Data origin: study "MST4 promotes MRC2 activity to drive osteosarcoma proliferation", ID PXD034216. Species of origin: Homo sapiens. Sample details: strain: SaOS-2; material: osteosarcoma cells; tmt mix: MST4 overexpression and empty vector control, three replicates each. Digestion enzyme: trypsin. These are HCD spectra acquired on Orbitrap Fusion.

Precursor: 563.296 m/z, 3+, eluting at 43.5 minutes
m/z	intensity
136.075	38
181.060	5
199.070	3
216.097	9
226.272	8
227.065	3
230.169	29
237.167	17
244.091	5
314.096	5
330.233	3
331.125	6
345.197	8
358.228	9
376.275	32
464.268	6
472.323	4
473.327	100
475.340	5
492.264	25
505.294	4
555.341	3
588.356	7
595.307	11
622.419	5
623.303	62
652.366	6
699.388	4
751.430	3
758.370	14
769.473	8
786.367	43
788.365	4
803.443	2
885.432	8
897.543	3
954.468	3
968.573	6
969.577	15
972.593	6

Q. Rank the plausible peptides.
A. (tmt)-DFMYVSQDPK(tmt)
Confidence: very high

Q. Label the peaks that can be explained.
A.
376.275	y1 +K(tmt)
473.327	y2 +P
237.167	y2 2+
588.356	y3 +D
803.443	y5 +SQ
345.197	b1 +(tmt)-D
492.264	b2 +F
623.303	b3 +M
786.367	b4 +Y
885.432	b5 +V
699.388	y4-NH3
464.268	a2
595.307	a3
758.370	a4
216.097	SQ internal
244.091	QD internal
331.125	SQD internal
136.075	imm(Y)
230.169	tag ion

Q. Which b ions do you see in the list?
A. b1, b2, b3, b4 and b5.